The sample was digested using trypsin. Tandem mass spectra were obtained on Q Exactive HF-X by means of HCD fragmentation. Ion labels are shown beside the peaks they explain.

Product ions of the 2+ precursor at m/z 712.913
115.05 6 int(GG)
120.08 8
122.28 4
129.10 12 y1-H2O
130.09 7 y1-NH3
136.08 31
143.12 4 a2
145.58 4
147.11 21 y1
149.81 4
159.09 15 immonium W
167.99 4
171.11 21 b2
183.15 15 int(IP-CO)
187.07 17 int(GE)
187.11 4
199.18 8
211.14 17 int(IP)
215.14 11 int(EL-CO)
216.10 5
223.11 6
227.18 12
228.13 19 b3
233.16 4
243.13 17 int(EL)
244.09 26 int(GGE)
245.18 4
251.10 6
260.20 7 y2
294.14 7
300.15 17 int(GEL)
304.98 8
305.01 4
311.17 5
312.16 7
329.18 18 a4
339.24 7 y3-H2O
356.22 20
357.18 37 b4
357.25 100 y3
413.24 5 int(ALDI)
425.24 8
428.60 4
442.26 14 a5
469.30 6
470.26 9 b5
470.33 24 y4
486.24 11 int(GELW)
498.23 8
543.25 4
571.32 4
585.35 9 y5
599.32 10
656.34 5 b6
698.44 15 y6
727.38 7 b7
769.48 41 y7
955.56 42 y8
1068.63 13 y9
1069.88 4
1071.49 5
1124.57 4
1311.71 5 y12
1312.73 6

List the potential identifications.
LGGELWALDIPLK
Match confidence: 0.99
Alternative assignments: none found

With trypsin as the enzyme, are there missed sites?
There are none.

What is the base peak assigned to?
Assignment for m/z 357.25: y3, i.e. the last 3 residues (PLK), charge 1+.

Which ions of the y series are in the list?
y1, y2, y3, y4, y5, y6, y7, y8, y9 and y12.